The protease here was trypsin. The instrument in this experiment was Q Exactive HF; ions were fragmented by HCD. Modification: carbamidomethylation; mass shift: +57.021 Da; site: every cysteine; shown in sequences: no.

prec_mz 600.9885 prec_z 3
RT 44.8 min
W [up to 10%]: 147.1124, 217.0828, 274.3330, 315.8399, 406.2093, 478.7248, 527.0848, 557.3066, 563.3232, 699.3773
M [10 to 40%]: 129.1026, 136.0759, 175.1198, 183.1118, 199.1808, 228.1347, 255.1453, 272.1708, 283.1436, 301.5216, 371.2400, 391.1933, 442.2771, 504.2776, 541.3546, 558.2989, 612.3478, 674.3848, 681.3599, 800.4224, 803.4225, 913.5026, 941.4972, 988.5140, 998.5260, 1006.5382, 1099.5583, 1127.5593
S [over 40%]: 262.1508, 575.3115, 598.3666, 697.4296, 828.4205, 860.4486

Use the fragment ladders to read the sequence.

The precursor, m/z 600.9885 with charge state 3+, has neutral mass 1799.944 Da.

From the C-terminus, the y series, with water plus one proton (19.018) as its origin:
y1 175.1198: +156.1020 = R
y2 262.1508: +87.0310 = S
y3 391.1933: +129.0425 = E
y4 504.2776: +113.0843 = L/I
y5 575.3115: +71.0339 = A
y6 674.3848: +99.0733 = V
y7 803.4225: +129.0377 = E
y8 860.4486: +57.0261 = G
How far from the last y ion to MH+? 940.50 = a stretch that the mass alone does not identify

b ions: N-terminus first, starting mass one proton (1.007):
b? 612.3478: +611.3405 = a stretch that the mass alone does not identify
b? 699.3773: +87.0295 = S
b? 828.4205: +129.0432 = E
b? 941.4972: +113.0767 = L/I
b? 998.5260: +57.0288 = G
b? 1127.5593: +129.0333 = E

These singly charged ions give only part of the sequence: [611.3405]SELGEVALESR. I and L are not distinguished.

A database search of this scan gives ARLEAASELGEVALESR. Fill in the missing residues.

The gap of 611.3405 is ARLEAA, calculated 611.339.
The whole peptide comes to 1799.938 Da, against 1799.944 measured.

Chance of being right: 99%
Identified fragments: y1 at 175.1198; SE internal at 217.0828; y2 at 262.1508; y3 at 391.1933; y4 at 504.2776; y5-H2O at 557.3066; y5 at 575.3115; b6 at 612.3478; y6 at 674.3848; b7-H2O at 681.3599; b7 at 699.3773; a8 at 800.4224; y7 at 803.4225; b8 at 828.4205; y8 at 860.4486; b9 at 941.4972; b10 at 998.5260; b11 at 1127.5593